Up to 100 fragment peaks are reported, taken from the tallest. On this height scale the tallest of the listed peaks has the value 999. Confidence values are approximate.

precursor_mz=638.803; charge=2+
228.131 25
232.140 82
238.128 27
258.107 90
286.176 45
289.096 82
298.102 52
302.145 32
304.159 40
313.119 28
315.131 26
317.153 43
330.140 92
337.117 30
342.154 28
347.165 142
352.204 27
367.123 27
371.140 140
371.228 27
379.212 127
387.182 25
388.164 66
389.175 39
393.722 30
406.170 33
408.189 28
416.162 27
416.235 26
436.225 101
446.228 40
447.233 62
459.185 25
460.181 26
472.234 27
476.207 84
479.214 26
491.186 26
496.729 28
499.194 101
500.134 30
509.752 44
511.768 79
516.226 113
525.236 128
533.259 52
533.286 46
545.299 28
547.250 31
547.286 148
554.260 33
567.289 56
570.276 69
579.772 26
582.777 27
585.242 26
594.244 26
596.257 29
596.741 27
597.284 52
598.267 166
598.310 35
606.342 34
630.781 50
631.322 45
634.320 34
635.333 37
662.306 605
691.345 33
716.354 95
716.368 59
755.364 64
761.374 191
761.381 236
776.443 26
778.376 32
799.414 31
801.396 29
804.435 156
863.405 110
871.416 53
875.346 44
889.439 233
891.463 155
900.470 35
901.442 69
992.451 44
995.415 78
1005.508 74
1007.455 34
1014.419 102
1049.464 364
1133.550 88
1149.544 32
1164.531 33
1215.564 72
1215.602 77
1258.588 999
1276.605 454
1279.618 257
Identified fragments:
y2 +GR	232.140
y3 +D	347.165
y4 +V	446.228
y5 +T	547.286
y6 +D	662.306
y7 +V	761.381
y8 +Q	889.439
y9 +C(+57.02)	1049.464
y9(2+)	525.236
b2 +QV	228.131
b3 +C(+57.02)	388.164
b4 +Q	516.226
y3-NH3	330.140
y8-H2O	871.416
y8-H2O(2+)	436.225
b3-NH3	371.140
b4-NH3	499.194
b5-H2O	597.284
b5-NH3	598.267
Proposed peptide: QVC(+57.02)QVDTVDGR (0.99)
Formula: C50H85N17O20S | Calculated monoisotopic mass: 1275.5877 Da | Backbone bonds with an ion: 8 of 10 | Neutral mass: 1275.591 Da | Termini: one end was not made by the enzyme | Stretches of unproven order: Q1-V2, G10-R11

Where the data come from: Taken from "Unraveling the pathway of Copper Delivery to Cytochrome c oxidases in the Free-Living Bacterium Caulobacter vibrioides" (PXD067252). The sample material stems from Caulobacter vibrioides NA1000. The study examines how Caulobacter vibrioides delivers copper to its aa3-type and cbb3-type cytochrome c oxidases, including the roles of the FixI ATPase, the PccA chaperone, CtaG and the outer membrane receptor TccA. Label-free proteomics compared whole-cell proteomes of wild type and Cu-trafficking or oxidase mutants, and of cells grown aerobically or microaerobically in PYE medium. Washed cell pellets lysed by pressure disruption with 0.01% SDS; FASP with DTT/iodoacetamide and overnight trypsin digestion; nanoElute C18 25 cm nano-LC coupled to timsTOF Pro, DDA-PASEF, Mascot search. Conditions of this sample: strain: NA1000; material: whole cells. The proteins were cleaved with trypsin. These spectra were measured on timsTOF Pro.